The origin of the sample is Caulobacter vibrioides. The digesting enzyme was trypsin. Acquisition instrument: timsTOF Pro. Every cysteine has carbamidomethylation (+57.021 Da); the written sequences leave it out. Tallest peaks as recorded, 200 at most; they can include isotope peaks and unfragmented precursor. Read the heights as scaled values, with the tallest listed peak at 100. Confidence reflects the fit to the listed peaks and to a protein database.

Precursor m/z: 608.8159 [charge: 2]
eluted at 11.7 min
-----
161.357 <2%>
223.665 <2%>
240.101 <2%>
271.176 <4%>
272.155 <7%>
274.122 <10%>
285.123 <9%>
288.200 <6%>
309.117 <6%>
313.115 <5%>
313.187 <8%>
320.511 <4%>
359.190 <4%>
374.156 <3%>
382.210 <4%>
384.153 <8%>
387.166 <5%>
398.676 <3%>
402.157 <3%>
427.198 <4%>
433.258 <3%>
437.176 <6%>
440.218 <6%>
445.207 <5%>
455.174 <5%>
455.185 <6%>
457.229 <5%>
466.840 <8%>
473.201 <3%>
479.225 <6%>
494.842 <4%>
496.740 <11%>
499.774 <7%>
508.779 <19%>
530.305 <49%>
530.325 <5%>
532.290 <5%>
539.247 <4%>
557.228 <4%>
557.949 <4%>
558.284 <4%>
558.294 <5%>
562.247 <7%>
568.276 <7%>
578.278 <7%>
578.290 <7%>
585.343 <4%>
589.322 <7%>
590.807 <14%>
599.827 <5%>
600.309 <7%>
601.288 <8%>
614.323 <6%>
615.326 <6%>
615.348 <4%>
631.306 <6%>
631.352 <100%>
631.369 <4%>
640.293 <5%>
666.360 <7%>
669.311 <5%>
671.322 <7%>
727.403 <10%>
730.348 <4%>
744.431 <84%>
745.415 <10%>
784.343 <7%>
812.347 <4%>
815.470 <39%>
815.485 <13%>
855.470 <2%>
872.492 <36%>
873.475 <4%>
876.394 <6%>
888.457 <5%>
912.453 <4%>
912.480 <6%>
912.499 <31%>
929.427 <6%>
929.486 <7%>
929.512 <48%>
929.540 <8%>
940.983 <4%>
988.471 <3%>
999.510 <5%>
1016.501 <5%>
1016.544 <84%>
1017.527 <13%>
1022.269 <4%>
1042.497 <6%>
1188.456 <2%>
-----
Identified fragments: 271.18 is y2-NH3; 288.20 is y2; 384.15 is b5-H2O; 402.16 is b5; 455.19 is b6-H2O; 473.20 is b6; 499.77 is y10-H2O++; 508.78 is y10++; 530.31 is y4; 568.28 is b7-H2O; 600.31 is precursor-NH3++; 614.32 is y5-NH3; 631.35 is y5; 669.31 is b8-H2O; 727.40 is y6-NH3; 744.43 is y6; 784.34 is b9-NH3; 815.47 is y7; 855.47 is y8-NH3; 872.49 is y8; 912.50 is y9-NH3; 929.43 is b10; 929.51 is y9; 999.51 is y10-NH3; 1016.54 is y10; 1042.50 is b11
Top candidate: AESGGAITNQLR
Assignment confidence: confident
Runners-up: none found
PTMs: none
Intensity explained: 62%
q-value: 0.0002
From protein: Valine--tRNA ligase (valS, Q9A8N3)
Protein's organism: Caulobacter vibrioides
Observed mass: 1215.617 Da
Residues whose order the peaks leave open: A1-E2, N9-Q10